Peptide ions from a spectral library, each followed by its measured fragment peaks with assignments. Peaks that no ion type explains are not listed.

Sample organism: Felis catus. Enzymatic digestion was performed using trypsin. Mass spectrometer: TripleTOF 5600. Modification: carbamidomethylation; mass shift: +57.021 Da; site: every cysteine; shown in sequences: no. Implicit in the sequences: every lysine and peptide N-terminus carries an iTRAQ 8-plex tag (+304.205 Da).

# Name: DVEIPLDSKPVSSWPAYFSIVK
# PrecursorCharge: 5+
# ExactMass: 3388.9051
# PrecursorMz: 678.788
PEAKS
x: 136.075 | y: 0.19 | label: imm(Y)
x: 141.102 | y: 0.06 | label: internal-PA-CO
x: 159.092 | y: 0.13 | label: imm(W)
x: 169.097 | y: 0.12 | label: internal-PA
x: 169.133 | y: 0.06 | label: internal-PV-CO
x: 183.148 | y: 0.08 | label: internal-IP-CO
x: 197.129 | y: 0.05 | label: internal-PV
x: 211.145 | y: 0.03 | label: internal-IP
x: 235.107 | y: 0.03 | label: internal-AY
x: 266.149 | y: 0.03 | label: internal-PVS-H2O
x: 284.160 | y: 0.06 | label: internal-PVS
x: 305.210 | y: 0.10 | label: intact tag
x: 420.236 | y: 0.55 | label: b1
x: 451.318 | y: 0.42 | label: y1
x: 491.307 | y: 0.04 | label: a2
x: 519.302 | y: 0.27 | label: b2
x: 550.382 | y: 0.38 | label: y2
x: 620.348 | y: 0.14 | label: a3
x: 635.366 | y: 0.02 | label: internal-DSK
x: 648.350 | y: 1.00 | label: b3
x: 663.474 | y: 0.04 | label: y3
x: 750.497 | y: 0.11 | label: y4
x: 761.430 | y: 0.30 | label: b4
x: 897.558 | y: 0.03 | label: y5
x: 1228.730 | y: 0.03 | label: y8
x: 1605.909 | y: 0.04 | label: b9
Reliability: near certain, 99%

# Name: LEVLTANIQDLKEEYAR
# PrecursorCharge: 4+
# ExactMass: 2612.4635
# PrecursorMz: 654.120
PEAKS
x: 136.077 | y: 0.36 | label: imm(Y)
x: 175.121 | y: 0.25 | label: y1
x: 305.210 | y: 0.19 | label: intact tag
x: 409.220 | y: 0.24 | label: y3
x: 418.293 | y: 0.58 | label: b1
x: 547.336 | y: 1.00 | label: b2
x: 618.403 | y: 0.32 | label: a3
x: 646.401 | y: 0.83 | label: b3
x: 667.313 | y: 0.16 | label: y5
x: 728.391 | y: 0.16 | label: y9++
x: 759.495 | y: 0.16 | label: b4
x: 984.533 | y: 0.14 | label: y14++
x: 1045.604 | y: 0.11 | label: b7
x: 1212.702 | y: 0.18 | label: y7
x: 1438.750 | y: 0.20 | label: y9-NH3
x: 1568.841 | y: 0.19 | label: y10
Reliability: near certain, 99%

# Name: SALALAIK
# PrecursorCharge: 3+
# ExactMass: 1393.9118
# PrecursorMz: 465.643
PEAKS
x: 157.133 | y: 0.15 | label: internal-AL-CO
x: 185.128 | y: 0.08 | label: internal-AL
x: 305.209 | y: 0.04 | label: intact tag
x: 392.243 | y: 0.25 | label: b1
x: 435.287 | y: 0.10 | label: a2
x: 445.269 | y: 0.16 | label: b2-H2O
x: 451.316 | y: 0.68 | label: y1
x: 463.277 | y: 0.69 | label: b2
x: 548.367 | y: 0.21 | label: a3
x: 558.350 | y: 0.03 | label: b3-H2O
x: 564.399 | y: 0.23 | label: y2
x: 576.362 | y: 0.84 | label: b3
x: 619.403 | y: 0.05 | label: a4
x: 635.442 | y: 0.11 | label: y3
x: 647.399 | y: 1.00 | label: b4
x: 732.486 | y: 0.03 | label: a5
x: 760.477 | y: 0.17 | label: b5
Reliability: near certain, 99%